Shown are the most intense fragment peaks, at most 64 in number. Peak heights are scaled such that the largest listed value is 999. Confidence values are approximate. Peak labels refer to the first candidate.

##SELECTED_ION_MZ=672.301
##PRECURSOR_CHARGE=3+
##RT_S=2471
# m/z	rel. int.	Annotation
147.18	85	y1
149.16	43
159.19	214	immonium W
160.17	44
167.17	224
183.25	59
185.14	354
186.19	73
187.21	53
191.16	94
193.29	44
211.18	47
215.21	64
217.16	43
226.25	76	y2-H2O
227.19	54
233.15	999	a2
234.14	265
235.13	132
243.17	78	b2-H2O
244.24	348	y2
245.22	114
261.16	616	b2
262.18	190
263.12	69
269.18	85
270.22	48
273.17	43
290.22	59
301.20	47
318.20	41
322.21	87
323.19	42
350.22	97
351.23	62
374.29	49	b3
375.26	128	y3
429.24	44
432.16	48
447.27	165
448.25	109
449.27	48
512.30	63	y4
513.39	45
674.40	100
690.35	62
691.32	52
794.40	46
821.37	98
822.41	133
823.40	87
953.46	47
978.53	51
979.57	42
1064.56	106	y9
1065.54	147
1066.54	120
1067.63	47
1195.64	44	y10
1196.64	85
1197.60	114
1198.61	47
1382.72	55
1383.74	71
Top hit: EMLPYWMSSSQYHMPK
Match probability: 0.99
Mods: none; Intensity explained: 39%; Backbone bonds with an ion: 8 of 15; Protein's organism: Apis mellifera; Order not fixed by the main ion series: E1-M2, P4-W6, S8-Y12

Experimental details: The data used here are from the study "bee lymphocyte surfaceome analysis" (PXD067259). Material from Apis mellifera was analysed. The proteins underwent trypsin digestion. Precursors were fragmented using HCD; instrument: Orbitrap Exploris 240. Fragment masses are of low resolution, good to about 0.5 m/z.